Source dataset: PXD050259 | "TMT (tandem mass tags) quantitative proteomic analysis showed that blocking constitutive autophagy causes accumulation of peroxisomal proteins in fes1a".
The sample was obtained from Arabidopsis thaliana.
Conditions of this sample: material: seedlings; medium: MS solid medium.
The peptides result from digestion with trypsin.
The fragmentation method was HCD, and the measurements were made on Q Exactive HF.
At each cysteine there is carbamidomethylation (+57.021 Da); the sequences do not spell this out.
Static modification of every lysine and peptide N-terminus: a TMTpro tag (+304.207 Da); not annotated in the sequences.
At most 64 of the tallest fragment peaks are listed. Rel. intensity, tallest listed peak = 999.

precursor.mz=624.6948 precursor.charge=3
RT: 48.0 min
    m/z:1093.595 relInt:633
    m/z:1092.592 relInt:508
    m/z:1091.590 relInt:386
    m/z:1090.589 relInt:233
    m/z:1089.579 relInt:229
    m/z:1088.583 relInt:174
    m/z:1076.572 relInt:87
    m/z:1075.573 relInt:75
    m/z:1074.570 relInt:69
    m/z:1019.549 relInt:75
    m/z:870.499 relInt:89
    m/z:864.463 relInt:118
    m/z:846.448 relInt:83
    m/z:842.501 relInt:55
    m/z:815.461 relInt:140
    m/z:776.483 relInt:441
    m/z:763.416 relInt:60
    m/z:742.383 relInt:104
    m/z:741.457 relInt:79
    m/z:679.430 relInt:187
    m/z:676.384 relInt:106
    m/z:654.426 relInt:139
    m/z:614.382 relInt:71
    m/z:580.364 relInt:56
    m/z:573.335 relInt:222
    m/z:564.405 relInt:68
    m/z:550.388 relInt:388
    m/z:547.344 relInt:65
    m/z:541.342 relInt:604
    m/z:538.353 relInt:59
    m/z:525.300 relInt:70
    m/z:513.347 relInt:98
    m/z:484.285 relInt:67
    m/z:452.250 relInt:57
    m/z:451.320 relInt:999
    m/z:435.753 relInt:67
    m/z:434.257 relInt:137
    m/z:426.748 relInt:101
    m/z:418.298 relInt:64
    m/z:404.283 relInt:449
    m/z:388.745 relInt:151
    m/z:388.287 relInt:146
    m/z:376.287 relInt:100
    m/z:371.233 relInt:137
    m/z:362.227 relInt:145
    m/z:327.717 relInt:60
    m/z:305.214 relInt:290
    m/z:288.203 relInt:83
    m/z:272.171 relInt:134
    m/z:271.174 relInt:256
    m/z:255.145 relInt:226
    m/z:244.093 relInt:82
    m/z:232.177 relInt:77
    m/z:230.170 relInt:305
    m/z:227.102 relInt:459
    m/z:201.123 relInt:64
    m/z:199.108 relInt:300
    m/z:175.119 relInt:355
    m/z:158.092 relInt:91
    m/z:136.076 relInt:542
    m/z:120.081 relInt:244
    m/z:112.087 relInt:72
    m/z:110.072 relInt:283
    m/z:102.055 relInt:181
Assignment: VHISEPEPEVK 99%
Elemental formula: C72[13C]14H140N16[15N]4O25 | Theoretical neutral mass: 1871.0650 Da | Explained intensity: 43% | Bond coverage: 10 of 10 | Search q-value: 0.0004 | Source protein: Dehydrin ERD14 (ERD14, P42763) | Protein's organism: Arabidopsis thaliana | Precursor neutral mass: 1871.063 Da
Fragment ions:
    m/z:1093.595 relInt:633 ion:unknown
    m/z:1092.592 relInt:508 ion:unknown
    m/z:1091.590 relInt:386 ion:unknown
    m/z:1090.589 relInt:233 ion:unknown
    m/z:1089.579 relInt:229 ion:unknown
    m/z:1088.583 relInt:174 ion:unknown
    m/z:1076.572 relInt:87 ion:unknown
    m/z:1075.573 relInt:75 ion:unknown
    m/z:1074.570 relInt:69 ion:unknown
    m/z:1019.549 relInt:75 ion:unknown
    m/z:870.499 relInt:89 ion:b5
    m/z:864.463 relInt:118 ion:unknown
    m/z:846.448 relInt:83 ion:unknown
    m/z:842.501 relInt:55 ion:a5
    m/z:815.461 relInt:140 ion:unknown
    m/z:776.483 relInt:441 ion:y4
    m/z:763.416 relInt:60 ion:unknown
    m/z:742.383 relInt:104 ion:unknown
    m/z:741.457 relInt:79 ion:b4
    m/z:679.430 relInt:187 ion:y3
    m/z:676.384 relInt:106 ion:unknown
    m/z:654.426 relInt:139 ion:b3
    m/z:614.382 relInt:71 ion:unknown
    m/z:580.364 relInt:56 ion:unknown
    m/z:573.335 relInt:222 ion:unknown
    m/z:564.405 relInt:68 ion:unknown
    m/z:550.388 relInt:388 ion:y2
    m/z:547.344 relInt:65 ion:unknown
    m/z:541.342 relInt:604 ion:b2
    m/z:538.353 relInt:59 ion:unknown
    m/z:525.300 relInt:70 ion:unknown
    m/z:513.347 relInt:98 ion:a2
    m/z:484.285 relInt:67 ion:b6++
    m/z:452.250 relInt:57 ion:unknown
    m/z:451.320 relInt:999 ion:y1
    m/z:435.753 relInt:67 ion:b5++
    m/z:434.257 relInt:137 ion:unknown
    m/z:426.748 relInt:101 ion:b5-H2O++
    m/z:418.298 relInt:64 ion:unknown
    m/z:404.283 relInt:449 ion:b1
    m/z:388.745 relInt:151 ion:y4++
    m/z:388.287 relInt:146 ion:unknown
    m/z:376.287 relInt:100 ion:a1
    m/z:371.233 relInt:137 ion:b4++
    m/z:362.227 relInt:145 ion:b4-H2O++
    m/z:327.717 relInt:60 ion:b3++
    m/z:305.214 relInt:290 ion:whole tag
    m/z:288.203 relInt:83 ion:unknown
    m/z:272.171 relInt:134 ion:unknown
    m/z:271.174 relInt:256 ion:b2++
    m/z:255.145 relInt:226 ion:unknown
    m/z:244.093 relInt:82 ion:unknown
    m/z:232.177 relInt:77 ion:unknown
    m/z:230.170 relInt:305 ion:unknown
    m/z:227.102 relInt:459 ion:unknown
    m/z:201.123 relInt:64 ion:unknown
    m/z:199.108 relInt:300 ion:unknown
    m/z:175.119 relInt:355 ion:unknown
    m/z:158.092 relInt:91 ion:unknown
    m/z:136.076 relInt:542 ion:unknown
    m/z:120.081 relInt:244 ion:unknown
    m/z:112.087 relInt:72 ion:unknown
    m/z:110.072 relInt:283 ion:imm(H)
    m/z:102.055 relInt:181 ion:imm(E)